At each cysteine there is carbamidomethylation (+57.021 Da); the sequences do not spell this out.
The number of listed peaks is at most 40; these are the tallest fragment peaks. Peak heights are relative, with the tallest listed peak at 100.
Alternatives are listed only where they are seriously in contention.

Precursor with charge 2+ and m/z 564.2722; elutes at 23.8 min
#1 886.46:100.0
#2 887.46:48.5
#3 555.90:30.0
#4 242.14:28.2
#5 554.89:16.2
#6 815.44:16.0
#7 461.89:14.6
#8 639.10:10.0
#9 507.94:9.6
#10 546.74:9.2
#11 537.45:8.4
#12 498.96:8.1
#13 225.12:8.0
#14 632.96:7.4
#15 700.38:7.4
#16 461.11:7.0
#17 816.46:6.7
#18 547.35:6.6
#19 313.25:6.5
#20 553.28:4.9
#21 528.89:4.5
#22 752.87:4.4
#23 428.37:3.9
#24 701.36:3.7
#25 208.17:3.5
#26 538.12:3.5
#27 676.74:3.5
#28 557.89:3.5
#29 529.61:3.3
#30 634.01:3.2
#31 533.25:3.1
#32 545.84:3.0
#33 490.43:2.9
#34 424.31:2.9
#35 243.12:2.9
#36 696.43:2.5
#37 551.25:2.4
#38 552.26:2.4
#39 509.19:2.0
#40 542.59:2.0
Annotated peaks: 424.31: y3 +NYK, 553.28: y4 +E, 700.38: y5 +F, 815.44: y6 +D, 886.46: y7 +A, 507.94: y8(2+) +Q, 242.14: b2 +LQ, 313.25: b3 +A, 428.37: b4 +D, 498.96: y8-H2O(2+), 225.12: b2-NH3, 547.35: a5, 701.36: y5 isotope, 816.46: y6 isotope, 887.46: y7 isotope
Sequence: LQADFENYK [confident, 99%]
Monoisotopic mass: 1126.5295 Da
Backbone bonds with an ion: 6 of 8
Protein match: Protein GrpE (grpE, A0A6N3B3G3)
Precursor neutral mass: 1126.530 Da

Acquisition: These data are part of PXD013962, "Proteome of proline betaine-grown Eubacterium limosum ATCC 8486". The sample was obtained from Eubacterium limosum. Sample details: strain: ATCC 8486; material: cells; medium: defined medium with 50 mM proline betaine; treatment: growth substrate proline betaine. Cleavage enzyme: trypsin. Instrument used: Orbitrap Fusion. Expect fragment mass errors of up to 0.5 m/z.